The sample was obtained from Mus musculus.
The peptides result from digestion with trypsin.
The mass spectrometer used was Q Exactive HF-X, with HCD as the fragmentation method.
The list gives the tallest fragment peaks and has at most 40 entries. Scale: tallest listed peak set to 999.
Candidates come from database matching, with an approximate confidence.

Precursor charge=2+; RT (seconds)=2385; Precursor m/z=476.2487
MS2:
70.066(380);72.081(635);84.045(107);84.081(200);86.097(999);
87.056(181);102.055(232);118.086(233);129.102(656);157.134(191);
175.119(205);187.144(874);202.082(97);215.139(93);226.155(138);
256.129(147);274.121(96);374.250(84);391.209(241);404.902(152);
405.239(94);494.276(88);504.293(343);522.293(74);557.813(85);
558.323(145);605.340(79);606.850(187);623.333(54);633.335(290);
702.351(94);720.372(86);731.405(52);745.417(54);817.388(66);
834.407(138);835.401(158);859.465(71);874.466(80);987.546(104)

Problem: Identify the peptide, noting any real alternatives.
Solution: RSFIESNV
How sure: firm, 99%

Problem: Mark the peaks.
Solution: 86.097: immonium L/I | 72.081: immonium V | 504.293: b4 | 633.335: b5 | 391.209: b3 | 118.086: y1 | 102.055: immonium E | 87.056: immonium N | 834.407: b7 | 84.045: immonium E-H2O | 702.351: b6-H2O | 720.372: b6 | 605.340: a5 | 817.388: b7-NH3
Likely also present: TLPKLEEELKAR/3 at m/z 476.28, with 175.119: y1 | 215.139: b2 | 374.250: y3 | 745.417: y6 | 874.466: y7 | 987.546: y8